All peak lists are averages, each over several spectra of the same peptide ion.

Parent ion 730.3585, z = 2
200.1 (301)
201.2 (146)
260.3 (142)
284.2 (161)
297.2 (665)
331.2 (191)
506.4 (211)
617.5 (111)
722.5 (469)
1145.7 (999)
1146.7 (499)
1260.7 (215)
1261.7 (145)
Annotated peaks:
ion	m/z
b2	200.1
y2	260.3
b3-H2O	297.2
y4	506.4
y5-NH3	617.5
y10	1145.7
y10 iso1	1146.7
y11	1260.7
y11 iso1	1261.7
Matches: {"QADPDVLSQDMLK": 0.90}
Modifications: none
Theoretical neutral mass: 1458.7024 Da
Order not fixed by the main ion series: Q1-A2, P4-Q9, D10-M11, L12-K13

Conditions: The sample was obtained from Zea mays. For these spectra the fragmentation method was HCD. Fragment masses are of low resolution, good to about 0.5 m/z.